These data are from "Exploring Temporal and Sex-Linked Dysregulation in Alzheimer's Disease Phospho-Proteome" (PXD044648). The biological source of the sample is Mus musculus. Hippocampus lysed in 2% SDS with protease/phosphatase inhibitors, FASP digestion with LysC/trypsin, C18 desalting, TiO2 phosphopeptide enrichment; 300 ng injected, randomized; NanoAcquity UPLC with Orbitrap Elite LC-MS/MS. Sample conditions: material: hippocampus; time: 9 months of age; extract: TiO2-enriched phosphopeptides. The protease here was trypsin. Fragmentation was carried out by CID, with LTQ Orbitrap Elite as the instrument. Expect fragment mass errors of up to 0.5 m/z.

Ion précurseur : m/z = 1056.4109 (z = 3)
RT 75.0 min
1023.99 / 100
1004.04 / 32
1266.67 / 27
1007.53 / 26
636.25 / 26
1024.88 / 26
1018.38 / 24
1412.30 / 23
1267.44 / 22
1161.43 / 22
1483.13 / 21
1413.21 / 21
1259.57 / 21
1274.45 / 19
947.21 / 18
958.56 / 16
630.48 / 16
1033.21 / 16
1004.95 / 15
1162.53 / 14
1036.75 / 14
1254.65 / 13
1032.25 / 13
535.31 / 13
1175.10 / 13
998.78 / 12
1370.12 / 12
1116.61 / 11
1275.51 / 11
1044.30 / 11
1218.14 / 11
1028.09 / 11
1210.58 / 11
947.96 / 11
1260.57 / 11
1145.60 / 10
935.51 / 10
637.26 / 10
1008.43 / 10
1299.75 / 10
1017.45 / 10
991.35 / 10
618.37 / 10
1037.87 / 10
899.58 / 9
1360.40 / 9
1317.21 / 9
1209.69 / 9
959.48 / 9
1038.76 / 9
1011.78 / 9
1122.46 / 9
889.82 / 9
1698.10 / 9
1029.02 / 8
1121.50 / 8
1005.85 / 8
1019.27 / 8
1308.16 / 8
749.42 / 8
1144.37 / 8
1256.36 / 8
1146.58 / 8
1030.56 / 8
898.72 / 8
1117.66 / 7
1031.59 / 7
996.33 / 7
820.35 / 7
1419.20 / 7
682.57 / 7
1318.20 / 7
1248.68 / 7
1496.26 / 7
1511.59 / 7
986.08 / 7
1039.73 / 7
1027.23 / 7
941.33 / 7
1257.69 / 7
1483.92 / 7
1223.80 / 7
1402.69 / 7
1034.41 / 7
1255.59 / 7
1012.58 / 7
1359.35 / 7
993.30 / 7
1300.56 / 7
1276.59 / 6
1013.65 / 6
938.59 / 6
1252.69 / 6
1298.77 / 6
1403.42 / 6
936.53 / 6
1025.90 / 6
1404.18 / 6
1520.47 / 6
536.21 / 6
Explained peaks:
535.31: y5
536.21: y5 iso1
636.25: y6
637.26: y6 iso1
749.42: y7
820.35: y8
889.82: y16++
935.51: y9
936.53: y9 iso1
947.21: y17++
1004.04: y18++
1023.99: p-H3PO4+++
1121.50: y11
1144.37: b10-NH3
1161.43: b10
1162.53: b10 iso1
1175.10: y21++
1248.68: y22++
1266.67: b22++
1274.45: b11
1275.51: b11 iso1
1308.16: b23-H2O++
1317.21: b23++
1412.30: y25++
1520.47: b13
Best match: MNVPETM(ox)NEVLDMS(ph)DDEGEDAITGDTDK (0.80); alternatively M(ox)NVPETMNEVLDMS(ph)DDEGEDAITGDTDK (0.15)
Positional isomers that this scan does not fully resolve.